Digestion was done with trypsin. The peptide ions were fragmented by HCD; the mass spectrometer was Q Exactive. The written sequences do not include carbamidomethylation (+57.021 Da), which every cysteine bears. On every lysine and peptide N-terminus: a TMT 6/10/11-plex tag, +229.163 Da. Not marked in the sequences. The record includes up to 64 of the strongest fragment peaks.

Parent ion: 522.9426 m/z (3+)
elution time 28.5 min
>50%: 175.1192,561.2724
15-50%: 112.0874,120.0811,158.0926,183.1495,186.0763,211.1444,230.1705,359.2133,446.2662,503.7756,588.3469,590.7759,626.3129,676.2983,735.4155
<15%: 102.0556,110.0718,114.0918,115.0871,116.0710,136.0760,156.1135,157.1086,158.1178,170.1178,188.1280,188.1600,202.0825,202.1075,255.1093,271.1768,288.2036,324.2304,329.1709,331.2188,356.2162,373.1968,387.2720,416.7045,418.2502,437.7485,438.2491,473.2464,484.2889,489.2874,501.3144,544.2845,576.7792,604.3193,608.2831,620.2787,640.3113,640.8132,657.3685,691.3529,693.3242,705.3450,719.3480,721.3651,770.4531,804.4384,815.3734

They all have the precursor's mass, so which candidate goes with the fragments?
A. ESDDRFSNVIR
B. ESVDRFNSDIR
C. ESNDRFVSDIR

A.

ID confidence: firm, 99%
Assignments: 175.12 [y1+] | 561.27 [b3+] | 503.78 [y8++] | 120.08 [immonium F] | 230.17 [tag ion] | 446.27 [y7++] | 590.78 [b8++] | 359.21 [b1+] | 735.42 [y6+] | 158.09 [y1-NH3+] | 588.35 [y5+] | 112.09 [immonium R-NH3] | 676.30 [b4+] | 271.18 [y2-NH3+] | 331.22 [a1+] | 501.31 [y4+] | 288.20 [y2+] | 640.81 [b9++ 13C] | 102.06 [immonium E] | 387.27 [y3+] | 438.25 [y7-NH3++ 13C] | 437.75 [y7-NH3++] | 157.11 [y1-H2O+] | 640.31 [b9++] | 416.70 [b5++] | 202.08 [SN internal] | 418.25 [a2+] | 484.29 [y4-NH3+] | 815.37 [b5-NH3+]